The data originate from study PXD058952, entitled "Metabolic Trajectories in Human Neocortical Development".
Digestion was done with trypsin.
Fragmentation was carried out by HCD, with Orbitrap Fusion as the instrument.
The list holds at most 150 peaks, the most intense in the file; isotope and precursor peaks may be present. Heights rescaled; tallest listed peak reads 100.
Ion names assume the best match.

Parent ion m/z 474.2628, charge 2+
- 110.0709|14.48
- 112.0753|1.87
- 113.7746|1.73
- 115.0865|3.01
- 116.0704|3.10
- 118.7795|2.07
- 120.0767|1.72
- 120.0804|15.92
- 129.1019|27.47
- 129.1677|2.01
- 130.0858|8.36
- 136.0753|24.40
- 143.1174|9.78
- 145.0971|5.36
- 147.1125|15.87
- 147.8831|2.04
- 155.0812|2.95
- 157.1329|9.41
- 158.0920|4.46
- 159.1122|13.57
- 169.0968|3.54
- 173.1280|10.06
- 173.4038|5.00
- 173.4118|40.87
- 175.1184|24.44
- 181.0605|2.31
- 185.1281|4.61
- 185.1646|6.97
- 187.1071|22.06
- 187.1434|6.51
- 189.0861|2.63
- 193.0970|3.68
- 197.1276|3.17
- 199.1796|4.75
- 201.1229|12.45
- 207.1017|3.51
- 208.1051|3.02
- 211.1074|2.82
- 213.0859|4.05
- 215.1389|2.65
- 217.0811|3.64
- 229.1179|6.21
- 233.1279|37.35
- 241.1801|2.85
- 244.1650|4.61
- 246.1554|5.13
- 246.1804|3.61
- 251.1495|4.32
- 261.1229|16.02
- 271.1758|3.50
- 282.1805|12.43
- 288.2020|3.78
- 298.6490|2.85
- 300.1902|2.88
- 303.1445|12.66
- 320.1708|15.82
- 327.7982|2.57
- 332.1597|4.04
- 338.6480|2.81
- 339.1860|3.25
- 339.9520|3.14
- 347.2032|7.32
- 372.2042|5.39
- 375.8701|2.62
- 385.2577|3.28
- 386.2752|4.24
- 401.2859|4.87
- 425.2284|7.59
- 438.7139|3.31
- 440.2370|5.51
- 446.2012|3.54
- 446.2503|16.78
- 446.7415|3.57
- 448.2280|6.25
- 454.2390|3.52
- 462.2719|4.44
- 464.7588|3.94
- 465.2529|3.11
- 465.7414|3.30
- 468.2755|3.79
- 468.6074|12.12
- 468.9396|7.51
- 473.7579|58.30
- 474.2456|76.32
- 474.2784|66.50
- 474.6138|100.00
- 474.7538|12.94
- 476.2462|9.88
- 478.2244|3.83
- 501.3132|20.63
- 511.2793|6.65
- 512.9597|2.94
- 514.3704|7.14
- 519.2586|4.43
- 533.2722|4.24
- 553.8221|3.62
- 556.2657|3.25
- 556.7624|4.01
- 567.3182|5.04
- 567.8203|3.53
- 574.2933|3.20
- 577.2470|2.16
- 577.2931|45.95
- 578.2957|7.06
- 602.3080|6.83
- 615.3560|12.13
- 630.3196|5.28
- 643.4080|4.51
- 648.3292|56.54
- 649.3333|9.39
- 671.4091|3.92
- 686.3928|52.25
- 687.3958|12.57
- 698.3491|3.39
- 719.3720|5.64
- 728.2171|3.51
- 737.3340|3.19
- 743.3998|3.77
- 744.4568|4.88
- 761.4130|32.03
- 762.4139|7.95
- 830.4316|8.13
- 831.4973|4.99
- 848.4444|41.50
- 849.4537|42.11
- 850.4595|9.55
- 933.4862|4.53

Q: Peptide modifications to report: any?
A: None to report.

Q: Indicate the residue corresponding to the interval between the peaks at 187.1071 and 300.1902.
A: Gap of 113.0831 observed, consistent with residue mass 113.0841 for leucine or isoleucine (L/I).

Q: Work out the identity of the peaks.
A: y1+ +R 175.1184; y3+ +AT 347.2032; y4+ +E 476.2462; y5+ +T 577.2931; y6+ +A 648.3292; y7+ +L 761.4130; y8+ +S 848.4444; b2+ +VS 187.1071; b3+ +L 300.1902; y1-NH3+ 158.0920; y6-H2O+ 630.3196; y7-H2O+ 743.3998; y7-H2O++ 372.2042; y8-H2O+ 830.4316; b2-H2O+ 169.0968; b3-H2O+ 282.1805; a2+ 159.1122; precursor-H2O++ 465.2529; y5+ isotope 578.2957; y6+ isotope 649.3333; y7+ isotope 762.4139; y8+ isotope 849.4537; y8+ 2nd isotope 850.4595

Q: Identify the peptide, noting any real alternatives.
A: VSLATEATR
Probability: 0.99

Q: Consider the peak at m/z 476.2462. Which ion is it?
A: m/z 476.2462, ion y4+, the last 4 residues (EATR), charge 1+.

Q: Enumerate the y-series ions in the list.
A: y1, y3, y4, y5, y6, y7 and y8.